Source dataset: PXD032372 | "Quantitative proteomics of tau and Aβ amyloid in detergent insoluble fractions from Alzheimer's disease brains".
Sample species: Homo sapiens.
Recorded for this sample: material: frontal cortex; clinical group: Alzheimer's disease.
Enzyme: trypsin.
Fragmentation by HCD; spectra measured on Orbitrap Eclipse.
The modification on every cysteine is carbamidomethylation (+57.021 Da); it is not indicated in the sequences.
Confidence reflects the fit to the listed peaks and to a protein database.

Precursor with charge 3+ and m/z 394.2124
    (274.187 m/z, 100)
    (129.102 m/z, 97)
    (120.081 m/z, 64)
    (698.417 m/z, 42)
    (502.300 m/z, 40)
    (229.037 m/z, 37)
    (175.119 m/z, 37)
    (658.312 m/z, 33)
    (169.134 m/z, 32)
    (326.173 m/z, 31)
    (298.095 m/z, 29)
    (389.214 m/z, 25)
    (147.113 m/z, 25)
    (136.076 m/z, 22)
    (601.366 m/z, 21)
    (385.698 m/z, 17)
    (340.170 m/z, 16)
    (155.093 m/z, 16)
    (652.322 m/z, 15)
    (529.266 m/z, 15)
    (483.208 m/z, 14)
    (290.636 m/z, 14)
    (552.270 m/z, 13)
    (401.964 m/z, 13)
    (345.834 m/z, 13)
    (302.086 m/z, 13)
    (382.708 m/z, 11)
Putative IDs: {"HCGKPVIDVR": 0.99}
Mods: only the fixed ones
Elemental formula: C50H85N17O14S
Precursor mass error: -2.4 ppm
Intensity explained: 42%
Bonds covered: 7 of 9
Source protein: Headcase protein homolog (HECA, Q9UBI9)
Residues: 496-505
Protein's organism: Homo sapiens
Fragment annotation: {"y1": 175.119, "y2": 274.187, "y3": 389.214, "y4": 502.300, "y5": 601.366, "y6": 698.417, "b2": 298.095, "b4": 483.208, "b5 2+": 290.636, "b6 2+": 340.170}